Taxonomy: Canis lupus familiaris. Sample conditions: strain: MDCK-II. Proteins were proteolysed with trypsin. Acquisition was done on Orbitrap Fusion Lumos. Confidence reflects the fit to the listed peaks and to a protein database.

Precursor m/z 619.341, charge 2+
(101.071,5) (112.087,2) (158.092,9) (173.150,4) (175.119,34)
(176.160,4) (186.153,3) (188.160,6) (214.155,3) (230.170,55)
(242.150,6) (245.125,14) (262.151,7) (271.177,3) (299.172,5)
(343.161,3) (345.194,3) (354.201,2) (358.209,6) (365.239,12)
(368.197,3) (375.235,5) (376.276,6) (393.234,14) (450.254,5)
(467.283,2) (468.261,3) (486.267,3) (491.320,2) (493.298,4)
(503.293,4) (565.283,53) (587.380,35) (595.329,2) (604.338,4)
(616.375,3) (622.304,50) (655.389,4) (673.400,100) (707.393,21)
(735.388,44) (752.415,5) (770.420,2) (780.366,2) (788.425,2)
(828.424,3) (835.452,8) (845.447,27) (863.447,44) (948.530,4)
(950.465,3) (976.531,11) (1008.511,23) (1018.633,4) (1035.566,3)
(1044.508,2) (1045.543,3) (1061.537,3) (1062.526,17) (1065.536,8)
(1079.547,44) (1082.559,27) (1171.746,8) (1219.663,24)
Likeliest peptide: [TMT6plex]-YGDGIQLSR (firm, 99%)
Formula: C51[13C]4H89N14[15N]O17; Intensity explained: 69%; Cleavages seen: 8 of 8; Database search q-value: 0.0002
Marked peaks: 673.40 y6, 230.17 intact tag, 565.28 b3, 622.30 b4, 863.45 b6, 735.39 b5, 175.12 y1, 845.45 y8, 707.39 a5, 245.13 y2-NH3, 393.23 b1, 365.24 a1, 976.53 b7, 158.09 y1-NH3, 835.45 a6, 262.15 y2, 358.21 y3-NH3, 242.15 int(IQ), 375.24 y3, 450.25 b2, 101.07 imm. Q, 299.17 int(GIQ), 503.29 y4, 948.53 a7, 655.39 y6-H2O, 828.42 y8-NH3, 214.16 int(IQ-CO), 486.27 y4-NH3, 616.38 y5, 343.16 int(GDGI), 1045.54 b8-H2O, 112.09 imm. R-NH3, 788.43 y7, 770.42 y7-H2O